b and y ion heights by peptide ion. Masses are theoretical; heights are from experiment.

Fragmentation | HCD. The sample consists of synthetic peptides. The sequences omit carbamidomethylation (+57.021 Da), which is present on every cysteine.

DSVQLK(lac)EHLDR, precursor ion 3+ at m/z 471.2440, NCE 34
175.119	94	y1
203.066	39	b2
270.648	18	y4++
290.146	35	y2
302.135	2	b3
335.169	6	y5++
403.230	47	y3
435.227	58	y6++
491.769	60	y7++
540.289	100	y4
555.799	8	y8++
605.333	5	y9++
619.307	12	b10++
669.331	93	y5
869.448	98	y6
982.532	49	y7
1110.590	4	y8
1122.579	3	b9

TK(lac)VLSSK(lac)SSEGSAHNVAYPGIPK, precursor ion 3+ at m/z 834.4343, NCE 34
147.113	28	y1
201.123	4	b3++
244.166	2	y2
302.171	1	b2
357.250	6	y3
401.239	100	b3
514.324	48	b4
601.356	2	b5
668.336	5	b12++
720.367	3	y14++
995.989	32	b18++
1044.516	13	b19++
1062.568	2	b9

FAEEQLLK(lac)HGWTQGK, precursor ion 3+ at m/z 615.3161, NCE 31
147.113	21	y1
204.134	31	y2
217.124	3	y4++
219.113	73	b2
332.193	16	y3
348.155	10	b3
407.204	5	y7++
433.241	14	y4
477.198	2	b4
507.262	14	y8++
563.804	15	y9++
605.257	2	b5
613.314	6	b10++
619.320	6	y5
620.346	15	y10++
676.341	52	y6
684.375	22	y11++
706.354	1	b11++
718.341	6	b6
748.896	11	y12++
813.400	100	y7
813.418	100	y13++
831.425	4	b7
848.936	31	y14++
1013.516	18	y8
1031.541	1	b8
1126.600	13	y9
1239.684	7	y10
1367.743	2	y11

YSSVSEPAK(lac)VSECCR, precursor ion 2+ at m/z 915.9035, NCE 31
175.119	38	y1
251.103	100	b2
338.135	46	b3
437.203	15	b4
524.235	18	b5
624.223	1	y4
653.278	30	b6
821.368	4	b8
1021.484	1	b9
1336.627	3	b12
1496.657	1	b13

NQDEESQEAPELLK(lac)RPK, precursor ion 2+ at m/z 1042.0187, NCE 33
147.113	3	y1
243.109	35	b2
244.166	10	y2
358.136	17	b3
400.267	13	y3
487.178	13	b4
600.383	17	y4
616.221	5	b5
713.467	22	y5
826.551	20	y6
1052.646	100	y8
1123.683	50	y9
1252.726	32	y10
1380.785	15	y11
1467.817	30	y12
1596.859	14	y13
1840.929	7	y15

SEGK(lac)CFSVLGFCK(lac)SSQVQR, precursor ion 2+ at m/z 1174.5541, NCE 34
175.119	100	y1
217.082	36	b2
303.178	49	y2
402.246	36	y3
474.219	54	b4
530.305	23	y4
617.337	49	y5
704.369	76	y6
904.485	54	y7
1023.469	8	b17++
1137.525	9	b10
1268.605	70	y10
1444.624	13	b12

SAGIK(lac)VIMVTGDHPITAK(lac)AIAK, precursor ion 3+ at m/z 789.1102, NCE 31
147.113	21	y1
159.076	25	b2
216.098	63	b3
218.150	30	y2
329.182	12	b4
331.234	6	y3
371.229	44	b7++
402.271	10	y4
444.282	1	y8++
492.808	1	y9++
529.298	12	b5
561.338	21	y10++
602.387	1	y5
628.366	9	b6
647.362	6	y12++
673.424	4	y6
697.886	24	y13++
741.451	3	b7
747.420	39	y14++
774.472	9	y7
812.940	55	y15++
869.482	100	y16++
872.491	4	b8
882.472	1	b17++
887.556	3	y8
919.016	63	y17++
971.559	2	b9
984.609	27	y9
1019.074	55	y18++
1104.127	6	y20++
1121.668	7	y10
1139.646	1	y21++
1236.695	6	y11
1293.716	1	y12
1394.764	14	y13
1478.767	4	b14
1493.832	3	y14
1624.873	1	y15
1692.899	1	b16
1737.957	4	y16

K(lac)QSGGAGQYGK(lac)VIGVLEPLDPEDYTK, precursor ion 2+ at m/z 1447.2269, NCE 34
147.113	4	y1
329.182	9	b2
411.224	7	y3
526.251	10	y4
752.346	100	y6
867.373	8	y7
1077.510	50	y9
1206.552	17	y10
1206.575	17	b11
1239.624	7	y23++
1475.726	15	y13
1475.749	15	b14
1588.810	8	y14

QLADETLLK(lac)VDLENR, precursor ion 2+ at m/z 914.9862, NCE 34
175.119	28	y1
242.150	27	b2
289.162	41	y2
313.187	19	b3
418.204	15	y3
428.214	6	b4
473.254	1	y7++
531.289	86	y4
557.257	3	b5
646.315	53	y5
658.304	4	b6
745.384	66	y6
771.388	4	b7
884.472	4	b8
945.500	100	y7
1058.584	97	y8
1171.668	55	y9
1272.716	51	y10
1401.758	28	y11
1516.785	34	y12
1587.822	52	y13
1700.906	4	y14

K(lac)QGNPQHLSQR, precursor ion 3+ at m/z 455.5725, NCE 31
175.119	17	y1
250.627	1	b4++
252.150	1	y4++
299.153	10	b5++
303.178	5	y2
320.680	34	y5++
329.182	38	b2
363.182	5	b6++
384.709	2	y6++
386.203	6	b3
390.210	56	y3
431.712	7	b7++
433.236	100	y7++
488.254	5	b8++
490.257	8	y8++
500.246	36	b4
503.294	66	y4
518.768	52	y9++
582.797	14	y10++
595.799	1	b10++
597.299	5	b5
640.353	81	y5
725.358	7	b6
768.411	8	y6
862.417	1	b7
865.464	23	y7
979.507	2	y8
1036.528	1	y9

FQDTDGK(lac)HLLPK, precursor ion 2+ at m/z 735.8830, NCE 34
147.113	18	y1
244.166	100	y2
276.134	36	b2
357.250	16	y3
391.161	11	b3
470.334	7	y4
492.209	2	b4
501.220	2	b8++
598.320	2	y10++
607.393	13	y5
807.509	2	y6
864.373	2	b7
864.530	15	y7
979.557	9	y8
1001.432	11	b8
1080.605	12	y9
1114.516	18	b9
1195.632	36	y10
1227.600	15	b10